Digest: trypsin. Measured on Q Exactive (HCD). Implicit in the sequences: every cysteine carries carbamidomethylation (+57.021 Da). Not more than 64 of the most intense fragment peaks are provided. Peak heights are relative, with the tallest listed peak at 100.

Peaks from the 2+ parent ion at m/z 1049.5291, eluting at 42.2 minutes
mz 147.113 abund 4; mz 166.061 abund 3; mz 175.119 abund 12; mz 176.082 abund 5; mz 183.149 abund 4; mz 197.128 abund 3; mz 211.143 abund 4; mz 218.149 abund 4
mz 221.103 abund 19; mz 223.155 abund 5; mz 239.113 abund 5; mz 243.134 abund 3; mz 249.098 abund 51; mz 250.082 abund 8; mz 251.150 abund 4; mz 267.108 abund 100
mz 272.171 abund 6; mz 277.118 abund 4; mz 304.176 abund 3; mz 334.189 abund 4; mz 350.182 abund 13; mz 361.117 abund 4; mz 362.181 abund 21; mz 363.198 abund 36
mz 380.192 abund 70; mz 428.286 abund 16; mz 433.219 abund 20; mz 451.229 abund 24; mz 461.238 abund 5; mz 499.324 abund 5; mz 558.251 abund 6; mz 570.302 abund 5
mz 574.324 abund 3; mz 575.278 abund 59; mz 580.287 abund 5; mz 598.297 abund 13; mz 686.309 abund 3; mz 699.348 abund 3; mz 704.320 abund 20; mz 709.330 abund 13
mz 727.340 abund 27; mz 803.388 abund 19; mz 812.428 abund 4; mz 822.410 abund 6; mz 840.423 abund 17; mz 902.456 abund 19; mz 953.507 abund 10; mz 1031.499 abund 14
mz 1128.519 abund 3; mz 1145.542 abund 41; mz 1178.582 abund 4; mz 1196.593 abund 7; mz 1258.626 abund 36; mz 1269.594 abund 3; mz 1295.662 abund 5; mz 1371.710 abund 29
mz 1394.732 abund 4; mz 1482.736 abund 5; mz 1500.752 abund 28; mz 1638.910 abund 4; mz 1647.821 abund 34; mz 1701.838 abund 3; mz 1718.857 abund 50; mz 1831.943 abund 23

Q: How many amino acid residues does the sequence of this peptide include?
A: Length: 18 residues.

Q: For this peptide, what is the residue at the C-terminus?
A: R, that is, arginine.

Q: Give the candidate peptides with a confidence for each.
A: EHIAFELLNEVVEPDSTR, almost certain, 99%

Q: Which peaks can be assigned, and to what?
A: 175.119 -> y1+, 223.155 -> HI-CO internal, 239.113 -> a2+, 243.134 -> EL internal, 249.098 -> b2-H2O+, 251.150 -> HI internal, 267.108 -> b2+, 277.118 -> FE internal, 362.181 -> b3-H2O+, 363.198 -> y3+, 380.192 -> b3+, 433.219 -> b4-H2O+, 451.229 -> b4+, 461.238 -> IAFE internal, 558.251 -> y5-NH3+, 570.302 -> a5+, 575.278 -> y5+, 580.287 -> b5-H2O+, 598.297 -> b5+, 686.309 -> y6-H2O+, 699.348 -> a6+, 704.320 -> y6+, 709.330 -> b6-H2O+, 727.340 -> b6+, 803.388 -> y7+, 812.428 -> a7+, 822.410 -> b7-H2O+, 840.423 -> b7+, 902.456 -> y8+, 953.507 -> b8+, 1031.499 -> y9+, 1128.519 -> y10-NH3+, 1145.542 -> y10+, 1178.582 -> b10-H2O+, 1196.593 -> b10+, 1258.626 -> y11+, 1295.662 -> b11+, 1371.710 -> y12+, 1394.732 -> b12+, 1482.736 -> y13-H2O+, 1500.752 -> y13+, 1647.821 -> y14+, 1701.838 -> y15-NH3+, 1718.857 -> y15+, 1831.943 -> y16+

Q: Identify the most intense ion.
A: m/z 267.108 is assigned as b2+, that is, the first 2 residues (EH), charge 1+.